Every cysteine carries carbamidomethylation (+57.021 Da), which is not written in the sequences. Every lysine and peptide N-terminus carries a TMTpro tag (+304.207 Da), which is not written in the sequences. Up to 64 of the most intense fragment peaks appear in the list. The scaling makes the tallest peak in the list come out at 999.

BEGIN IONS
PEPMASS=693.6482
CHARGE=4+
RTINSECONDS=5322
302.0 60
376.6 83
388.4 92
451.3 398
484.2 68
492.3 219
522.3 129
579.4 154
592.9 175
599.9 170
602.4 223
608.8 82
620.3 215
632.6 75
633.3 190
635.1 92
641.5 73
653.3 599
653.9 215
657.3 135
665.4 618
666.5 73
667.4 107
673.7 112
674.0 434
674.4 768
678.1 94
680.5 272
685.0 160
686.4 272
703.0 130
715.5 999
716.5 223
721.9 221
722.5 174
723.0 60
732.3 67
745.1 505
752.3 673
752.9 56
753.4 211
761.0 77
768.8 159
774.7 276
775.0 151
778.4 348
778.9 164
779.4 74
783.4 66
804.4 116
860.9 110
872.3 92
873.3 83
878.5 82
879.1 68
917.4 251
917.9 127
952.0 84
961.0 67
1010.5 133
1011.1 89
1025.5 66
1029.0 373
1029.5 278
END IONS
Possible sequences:
- LLAIPGM[Oxidation]SLIEEKPYPGYR, 0.90
- ILAIPGM[Oxidation]SLIEEKPYPGYR, 0.05
Mods: oxidation on M7; Formula: C116[13C]14H209N25[15N]4O34S; Calculated mass: 2770.5589 Da; Precursor error: +1.7 ppm; Observed mass: 2770.564 Da
Fragment annotation for the leading candidate: y4 at 492.3; y7^2 at 592.9; b9-H2O^2 at 599.9; b3 at 602.4; b9^2 at 608.8; b10^2 at 665.4; b4 at 715.5; b4 13C at 716.5; y9^2 at 721.9; y6 at 752.3; y10^2 at 778.4; y12^2 at 878.5; y13^2 at 952.0; b13^2 at 1010.5; y15^2 at 1029.0

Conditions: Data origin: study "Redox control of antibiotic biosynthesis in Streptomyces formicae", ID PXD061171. Sampled organism(s): Streptomyces formicae. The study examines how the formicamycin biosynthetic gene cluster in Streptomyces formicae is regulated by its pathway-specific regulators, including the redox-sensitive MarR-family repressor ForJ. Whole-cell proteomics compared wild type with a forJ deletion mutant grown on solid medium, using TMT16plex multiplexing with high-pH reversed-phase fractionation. Peptides were produced with trypsin as the protease. Spectra were recorded on Orbitrap Eclipse using CID fragmentation. Fragment m/z values are accurate only to about 0.5.